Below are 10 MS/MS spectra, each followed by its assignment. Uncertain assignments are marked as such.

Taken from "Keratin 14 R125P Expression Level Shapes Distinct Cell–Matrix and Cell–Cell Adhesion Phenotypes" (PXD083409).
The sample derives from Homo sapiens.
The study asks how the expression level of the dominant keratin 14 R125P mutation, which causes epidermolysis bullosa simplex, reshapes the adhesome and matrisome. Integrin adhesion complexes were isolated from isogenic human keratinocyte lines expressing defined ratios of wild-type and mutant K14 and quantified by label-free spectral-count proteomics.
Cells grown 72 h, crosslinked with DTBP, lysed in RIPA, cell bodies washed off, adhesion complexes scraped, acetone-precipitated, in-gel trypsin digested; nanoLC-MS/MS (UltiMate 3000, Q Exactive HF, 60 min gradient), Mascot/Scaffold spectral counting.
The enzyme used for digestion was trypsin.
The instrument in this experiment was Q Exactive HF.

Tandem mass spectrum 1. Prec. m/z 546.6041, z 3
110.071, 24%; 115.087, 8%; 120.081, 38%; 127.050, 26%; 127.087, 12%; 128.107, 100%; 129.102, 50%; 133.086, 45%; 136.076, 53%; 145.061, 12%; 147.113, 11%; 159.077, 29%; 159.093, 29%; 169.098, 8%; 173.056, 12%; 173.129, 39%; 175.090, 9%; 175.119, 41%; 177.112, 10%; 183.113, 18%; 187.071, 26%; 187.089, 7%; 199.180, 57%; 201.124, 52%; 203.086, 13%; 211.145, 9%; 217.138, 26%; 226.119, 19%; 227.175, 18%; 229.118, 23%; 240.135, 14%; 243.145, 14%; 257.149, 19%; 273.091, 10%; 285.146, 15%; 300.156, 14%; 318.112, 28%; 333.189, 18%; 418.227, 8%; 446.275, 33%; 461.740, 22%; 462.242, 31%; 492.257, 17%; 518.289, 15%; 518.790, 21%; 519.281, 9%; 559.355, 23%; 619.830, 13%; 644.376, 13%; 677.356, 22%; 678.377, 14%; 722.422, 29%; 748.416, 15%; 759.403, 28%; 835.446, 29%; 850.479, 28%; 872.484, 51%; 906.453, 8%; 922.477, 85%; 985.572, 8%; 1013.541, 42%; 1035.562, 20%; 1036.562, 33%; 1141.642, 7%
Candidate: GDIDAMISSAK(+57.02)SMVR, 70%
Labelled peaks:
145.061  a2
173.056  b2
175.119  y1
418.227  y7^2
461.740  y8^2
492.257  y4
518.289  y9^2
748.416  y6
835.446  y7
922.477  y8
1035.562  y9

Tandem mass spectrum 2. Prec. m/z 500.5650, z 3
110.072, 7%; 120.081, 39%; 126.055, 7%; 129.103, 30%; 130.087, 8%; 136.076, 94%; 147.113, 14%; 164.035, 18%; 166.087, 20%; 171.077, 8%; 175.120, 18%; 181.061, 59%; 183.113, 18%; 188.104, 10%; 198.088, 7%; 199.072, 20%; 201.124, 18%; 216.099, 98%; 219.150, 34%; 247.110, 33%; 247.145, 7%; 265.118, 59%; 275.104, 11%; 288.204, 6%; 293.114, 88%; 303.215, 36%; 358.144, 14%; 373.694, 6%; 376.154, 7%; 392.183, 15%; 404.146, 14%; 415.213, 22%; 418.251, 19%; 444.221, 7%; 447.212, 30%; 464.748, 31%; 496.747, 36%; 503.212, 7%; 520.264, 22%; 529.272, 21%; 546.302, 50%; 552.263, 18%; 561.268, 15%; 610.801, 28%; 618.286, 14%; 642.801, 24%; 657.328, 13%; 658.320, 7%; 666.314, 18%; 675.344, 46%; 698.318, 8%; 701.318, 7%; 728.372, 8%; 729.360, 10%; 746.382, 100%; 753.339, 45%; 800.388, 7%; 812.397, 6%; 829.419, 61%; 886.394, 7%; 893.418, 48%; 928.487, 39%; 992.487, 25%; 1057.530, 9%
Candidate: SQYEVM(+15.99)AEQN(+0.98)RK, 98%
Labelled peaks:
129.103  y1-18
130.087  y1-17
136.076  imm(Y)
147.113  y1
188.104  a2
198.088  b2-18
199.072  b2-17
216.099  b2
247.110  int(VM(+15.99))
265.118  int(YE-28)
275.104  int(YE-18)
293.114  int(YE)
303.215  y2
358.144  int(EVM(+15.99)-18)
373.694  y6^2
376.154  int(EVM(+15.99))
392.183  int(YEV)
415.213  y7-64^2
447.212  y7^2
464.748  y8-64^2
496.747  y8^2
529.272  y4-17
546.302  y4
552.263  y9-18^2
561.268  y9^2
610.801  y10-64^2
642.801  y10^2
657.328  y5-18
658.320  y5-17
675.344  y5
698.318  y11-17^2
728.372  y6-18
729.360  y6-17
746.382  y6
829.419  y7-64
893.418  y7
928.487  y8-64
992.487  y8
1057.530  y9-64

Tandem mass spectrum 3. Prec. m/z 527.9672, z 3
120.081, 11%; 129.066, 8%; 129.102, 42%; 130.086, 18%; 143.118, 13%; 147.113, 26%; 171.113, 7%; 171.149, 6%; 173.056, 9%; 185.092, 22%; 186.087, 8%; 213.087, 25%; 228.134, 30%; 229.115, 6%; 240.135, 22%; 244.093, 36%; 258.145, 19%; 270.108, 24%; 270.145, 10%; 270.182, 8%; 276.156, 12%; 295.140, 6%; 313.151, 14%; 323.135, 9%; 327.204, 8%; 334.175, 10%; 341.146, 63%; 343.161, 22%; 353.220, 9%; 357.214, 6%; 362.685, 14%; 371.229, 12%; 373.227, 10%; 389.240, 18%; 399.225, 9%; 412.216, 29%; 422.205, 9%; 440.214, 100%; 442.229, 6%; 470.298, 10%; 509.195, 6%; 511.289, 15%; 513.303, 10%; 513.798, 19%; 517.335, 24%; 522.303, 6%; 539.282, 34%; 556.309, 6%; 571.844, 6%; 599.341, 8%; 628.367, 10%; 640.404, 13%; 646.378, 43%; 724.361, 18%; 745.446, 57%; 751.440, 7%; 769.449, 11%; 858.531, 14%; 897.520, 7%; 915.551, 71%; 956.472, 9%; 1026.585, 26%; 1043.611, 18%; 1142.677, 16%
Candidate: PDGAVVQGLVEKLEK, 99%
Labelled peaks:
129.066  int(GA)
129.102  y1-18
130.086  y1-17
143.118  int(AV-28)
147.113  y1
171.113  int(AV)
173.056  int(DG)
185.092  a2
186.087  int(QG)
213.087  b2
228.134  int(VQ)
244.093  int(DGA)
258.145  y2-18
270.108  b3
270.182  int(AVV)
276.156  y2
313.151  a4
323.135  b4-18
327.204  int(VVQ)
341.146  b4
343.161  int(DGAV)
357.214  int(VEK)
371.229  y3-18
373.227  y6^2
389.240  y3
399.225  int(GLVE)
412.216  a5
422.205  b5-18
440.214  b5
470.298  int(LVEK)
511.289  a6
513.303  y9-18^2
513.798  y9-17^2
517.335  y4
522.303  y9^2
539.282  b6
571.844  y10^2
628.367  y5-18
646.378  y5
724.361  b8
745.446  y6
858.531  y7
915.551  y8
1026.585  y9-17
1043.611  y9
1142.677  y10

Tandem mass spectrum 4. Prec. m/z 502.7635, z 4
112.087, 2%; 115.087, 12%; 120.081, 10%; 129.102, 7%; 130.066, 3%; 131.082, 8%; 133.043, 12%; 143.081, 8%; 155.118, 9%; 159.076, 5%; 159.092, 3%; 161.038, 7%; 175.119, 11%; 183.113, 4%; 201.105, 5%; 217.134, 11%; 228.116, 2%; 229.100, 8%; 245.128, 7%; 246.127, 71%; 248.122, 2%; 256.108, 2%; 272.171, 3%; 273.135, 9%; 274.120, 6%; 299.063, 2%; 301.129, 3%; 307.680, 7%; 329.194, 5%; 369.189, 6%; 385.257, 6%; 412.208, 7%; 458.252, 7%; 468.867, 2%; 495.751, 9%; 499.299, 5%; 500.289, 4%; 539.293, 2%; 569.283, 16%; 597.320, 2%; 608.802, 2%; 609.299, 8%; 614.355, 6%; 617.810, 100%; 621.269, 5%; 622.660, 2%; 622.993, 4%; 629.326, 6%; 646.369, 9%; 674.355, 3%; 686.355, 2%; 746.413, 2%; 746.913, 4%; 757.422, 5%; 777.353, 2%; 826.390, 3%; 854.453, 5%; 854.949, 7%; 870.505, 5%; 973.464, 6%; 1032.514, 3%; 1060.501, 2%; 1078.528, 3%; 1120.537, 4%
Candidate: AASASESALQTVIKEDLPR with a sodium ion in place of a proton (+21.982 Da); the site is not settled, 40%
Labelled peaks:
112.087  imm(R-17)
115.087  a2
143.081  b2
175.119  y1
272.171  y2
385.257  y3
500.289  y4
622.660  y17^3
622.993  y17^3 M+1
629.326  y5
757.422  y6
854.453  y15^2
854.949  y15^2 M+1
870.505  y7
1120.537  b12-18

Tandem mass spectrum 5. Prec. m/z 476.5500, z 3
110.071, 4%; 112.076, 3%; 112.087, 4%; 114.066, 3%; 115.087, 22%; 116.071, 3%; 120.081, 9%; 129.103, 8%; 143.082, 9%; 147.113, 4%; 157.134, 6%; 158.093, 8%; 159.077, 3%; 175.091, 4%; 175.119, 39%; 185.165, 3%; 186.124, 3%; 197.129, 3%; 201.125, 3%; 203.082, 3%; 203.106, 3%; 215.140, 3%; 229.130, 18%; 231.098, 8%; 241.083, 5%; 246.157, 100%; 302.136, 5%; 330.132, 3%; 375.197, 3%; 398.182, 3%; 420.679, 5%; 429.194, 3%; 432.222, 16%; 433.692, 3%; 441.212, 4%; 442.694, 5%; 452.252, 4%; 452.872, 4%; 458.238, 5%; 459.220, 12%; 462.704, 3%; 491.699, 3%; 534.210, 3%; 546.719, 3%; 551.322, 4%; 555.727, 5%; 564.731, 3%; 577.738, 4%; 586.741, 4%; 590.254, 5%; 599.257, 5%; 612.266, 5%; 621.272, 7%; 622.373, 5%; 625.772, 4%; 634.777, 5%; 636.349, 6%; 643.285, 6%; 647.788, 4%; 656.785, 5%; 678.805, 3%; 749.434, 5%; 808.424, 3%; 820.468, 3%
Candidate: AALEDTLAETEAR with a calcium ion in place of two protons (+37.947 Da) (unlocalised), 90%
Labelled peaks:
112.087  imm(R-17)
115.087  a2
143.082  b2
158.093  y1-17
175.119  y1
197.129  int(TL-18)
215.140  int(TL)
229.130  y2-17
231.098  int(ET)
246.157  y2
302.136  int(AET)
375.197  y3
429.194  y11^3
452.872  y12^3
458.238  y4-18
459.220  y4-17
577.738  y10-18^2
586.741  y10^2
634.777  y11-17^2
643.285  y11^2
678.805  y12^2

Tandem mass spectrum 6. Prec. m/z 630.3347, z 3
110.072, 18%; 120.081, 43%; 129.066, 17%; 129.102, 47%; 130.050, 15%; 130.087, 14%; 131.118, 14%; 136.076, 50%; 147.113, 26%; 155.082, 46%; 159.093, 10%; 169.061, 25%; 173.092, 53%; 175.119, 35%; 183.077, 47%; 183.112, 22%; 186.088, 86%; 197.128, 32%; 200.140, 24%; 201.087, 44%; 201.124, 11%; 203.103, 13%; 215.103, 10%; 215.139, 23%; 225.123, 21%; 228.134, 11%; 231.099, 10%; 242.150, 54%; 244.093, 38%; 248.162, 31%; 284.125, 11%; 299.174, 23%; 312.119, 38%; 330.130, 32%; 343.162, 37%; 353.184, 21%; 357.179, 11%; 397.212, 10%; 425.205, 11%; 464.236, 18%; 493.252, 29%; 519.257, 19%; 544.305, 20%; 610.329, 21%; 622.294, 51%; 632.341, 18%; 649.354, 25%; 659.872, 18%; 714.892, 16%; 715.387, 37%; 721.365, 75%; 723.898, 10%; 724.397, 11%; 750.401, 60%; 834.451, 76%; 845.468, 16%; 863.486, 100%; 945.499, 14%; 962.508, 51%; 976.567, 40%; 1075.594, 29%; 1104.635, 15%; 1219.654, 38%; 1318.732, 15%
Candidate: EAELQVDQILTK(+57.02)SETK, 90%
Labelled peaks:
129.102  y1-18
130.087  y1-17
147.113  y1
173.092  a2
183.077  b2-18
201.087  b2
248.162  y2
312.119  b3-18
330.130  b3
343.162  int(QVD)
357.179  int(DQI)
425.205  b4-18
464.236  y4
544.305  y9-17^2
610.329  y10^2
649.354  y5
659.872  y11^2
714.892  y12-18^2
715.387  y12-17^2
723.898  y12^2
724.397  y12^2 M+1
750.401  y6
845.468  y7-18
863.486  y7
976.567  y8
1104.635  y9
1219.654  y10
1318.732  y11

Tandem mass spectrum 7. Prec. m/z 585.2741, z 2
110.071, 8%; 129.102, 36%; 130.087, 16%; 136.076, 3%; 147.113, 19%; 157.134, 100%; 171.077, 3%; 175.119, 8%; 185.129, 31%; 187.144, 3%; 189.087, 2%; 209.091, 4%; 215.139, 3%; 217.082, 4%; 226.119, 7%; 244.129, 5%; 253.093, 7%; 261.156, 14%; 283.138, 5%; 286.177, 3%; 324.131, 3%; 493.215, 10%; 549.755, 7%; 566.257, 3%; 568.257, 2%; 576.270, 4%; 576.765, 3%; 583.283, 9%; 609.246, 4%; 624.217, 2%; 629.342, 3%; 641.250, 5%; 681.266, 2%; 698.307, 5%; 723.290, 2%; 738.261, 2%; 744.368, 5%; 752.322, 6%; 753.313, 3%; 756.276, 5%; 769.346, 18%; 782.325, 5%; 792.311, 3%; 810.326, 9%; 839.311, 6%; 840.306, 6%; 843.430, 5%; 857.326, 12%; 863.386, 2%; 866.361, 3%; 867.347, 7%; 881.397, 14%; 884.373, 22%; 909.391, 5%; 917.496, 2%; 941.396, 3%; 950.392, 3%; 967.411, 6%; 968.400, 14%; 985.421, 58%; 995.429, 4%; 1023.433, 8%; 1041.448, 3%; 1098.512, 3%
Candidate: ALTDADNSVNK with a sodium ion in place of a proton (+21.982 Da) (unlocalised), 90%
Labelled peaks:
129.102  y1-18
130.087  y1-17
147.113  y1
157.134  a2
185.129  b2
187.144  int(LT-28)
189.087  int(TD-28)
215.139  int(LT)
217.082  int(TD)
244.129  y2-17
261.156  y2
286.177  b3
493.215  y9^2
549.755  y10^2
576.270  prec-18^2
576.765  prec-17^2
609.246  b6
698.307  y6
723.290  b7
752.322  y7-17
769.346  y7
782.325  a8
792.311  b8-18
810.326  b8
866.361  y8-18
867.347  y8-17
881.397  a9
884.373  y8
909.391  b9
967.411  y9-18
968.400  y9-17
985.421  y9
1023.433  b10
1098.512  y10

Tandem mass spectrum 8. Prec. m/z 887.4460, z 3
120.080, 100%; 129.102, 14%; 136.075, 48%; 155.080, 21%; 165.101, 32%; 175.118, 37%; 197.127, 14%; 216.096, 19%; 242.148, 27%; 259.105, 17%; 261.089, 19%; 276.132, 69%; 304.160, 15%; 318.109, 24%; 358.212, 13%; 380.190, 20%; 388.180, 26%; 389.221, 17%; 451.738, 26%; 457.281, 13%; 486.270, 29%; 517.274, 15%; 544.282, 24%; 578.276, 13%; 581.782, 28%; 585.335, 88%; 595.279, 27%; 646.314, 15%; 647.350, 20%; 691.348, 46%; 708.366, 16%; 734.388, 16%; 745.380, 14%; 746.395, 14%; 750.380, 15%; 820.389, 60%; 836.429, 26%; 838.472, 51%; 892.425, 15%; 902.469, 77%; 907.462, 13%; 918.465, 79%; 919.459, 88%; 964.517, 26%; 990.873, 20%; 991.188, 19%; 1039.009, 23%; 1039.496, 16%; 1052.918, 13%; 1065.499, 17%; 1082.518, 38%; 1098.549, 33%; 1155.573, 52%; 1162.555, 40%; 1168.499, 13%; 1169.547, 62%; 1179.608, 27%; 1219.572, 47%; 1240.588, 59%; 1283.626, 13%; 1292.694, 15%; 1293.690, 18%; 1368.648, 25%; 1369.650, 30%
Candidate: VPFLQPPGQSQLQASYVEFRPSQG, 90%
Labelled peaks:
120.080  imm(F)
136.075  imm(Y)
197.127  b2
358.212  int(PFL)
380.190  int(QPPG)
388.180  y4
457.281  b4
486.270  int(PFLQ)
544.282  y5
585.335  b5
595.279  int(PPGQSQ)
691.348  y6
820.389  y7
919.459  y8
964.517  b9
1065.499  y9-17
1082.518  y9
1169.547  y10
1179.608  b11
1240.588  y11
1292.694  b12
1293.690  b12 M+1
1368.648  y12
1369.650  y12 M+1

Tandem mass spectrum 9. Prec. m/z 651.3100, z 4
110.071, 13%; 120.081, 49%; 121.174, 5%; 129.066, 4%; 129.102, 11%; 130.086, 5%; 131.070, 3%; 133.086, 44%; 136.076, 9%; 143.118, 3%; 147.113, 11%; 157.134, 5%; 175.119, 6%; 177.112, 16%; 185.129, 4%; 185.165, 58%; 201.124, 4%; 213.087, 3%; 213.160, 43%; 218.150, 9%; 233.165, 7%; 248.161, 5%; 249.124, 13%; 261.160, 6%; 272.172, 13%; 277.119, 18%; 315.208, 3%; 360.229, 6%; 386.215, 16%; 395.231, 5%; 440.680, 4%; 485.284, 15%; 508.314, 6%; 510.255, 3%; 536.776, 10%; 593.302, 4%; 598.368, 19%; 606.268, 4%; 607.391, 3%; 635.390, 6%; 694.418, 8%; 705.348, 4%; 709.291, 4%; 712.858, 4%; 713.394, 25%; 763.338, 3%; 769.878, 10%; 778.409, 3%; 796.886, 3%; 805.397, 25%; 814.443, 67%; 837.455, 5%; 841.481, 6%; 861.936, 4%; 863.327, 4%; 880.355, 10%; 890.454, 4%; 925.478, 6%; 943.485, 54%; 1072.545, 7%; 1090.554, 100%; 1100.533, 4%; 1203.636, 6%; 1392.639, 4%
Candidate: (+42.01)-THQGENNGLANSIRDSLNEYEAK, 35%
Labelled peaks:
110.071  imm(H)
129.102  y1-18
130.086  y1-17
136.076  imm(Y)
147.113  y1
201.124  y2-17
218.150  y2
440.680  b8^2
510.255  y4
709.291  b6
712.858  y12^2
769.878  y13^2
796.886  y14-17^2
805.397  y14^2
861.936  y15^2
863.327  b8-17
880.355  b8
890.454  y16^2

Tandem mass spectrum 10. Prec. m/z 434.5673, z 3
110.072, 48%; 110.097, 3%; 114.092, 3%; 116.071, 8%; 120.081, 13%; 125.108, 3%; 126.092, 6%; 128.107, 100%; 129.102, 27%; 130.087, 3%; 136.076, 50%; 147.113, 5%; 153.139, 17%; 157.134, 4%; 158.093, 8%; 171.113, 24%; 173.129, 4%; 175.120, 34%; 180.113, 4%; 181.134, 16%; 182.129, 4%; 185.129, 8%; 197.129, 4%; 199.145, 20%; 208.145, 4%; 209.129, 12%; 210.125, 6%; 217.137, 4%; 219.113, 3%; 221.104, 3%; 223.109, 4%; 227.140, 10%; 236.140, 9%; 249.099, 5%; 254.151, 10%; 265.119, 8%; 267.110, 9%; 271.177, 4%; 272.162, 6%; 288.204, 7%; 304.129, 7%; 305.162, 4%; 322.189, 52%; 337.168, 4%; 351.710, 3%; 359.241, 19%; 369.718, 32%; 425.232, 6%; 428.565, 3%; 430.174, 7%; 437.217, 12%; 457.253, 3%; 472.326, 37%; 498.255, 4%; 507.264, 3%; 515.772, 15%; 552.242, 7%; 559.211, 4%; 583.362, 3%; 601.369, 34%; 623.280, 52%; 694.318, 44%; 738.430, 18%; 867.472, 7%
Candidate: (+42.01)-TKYEHELALR, 75%; or TK(+42.01)YEHELALR, 15%
Labelled peaks for the leading candidate:
110.072  imm(H)
116.071  a1
136.076  imm(Y)
158.093  y1-17
175.120  y1
254.151  b2-18
271.177  y2-17
272.162  b2
288.204  y2
359.241  y3
369.718  y6^2
425.232  y7-18^2
428.565  prec-18^3
430.174  int(YEH)
472.326  y4
515.772  y8^2
583.362  y5-18
601.369  y5
738.430  y6
867.472  y7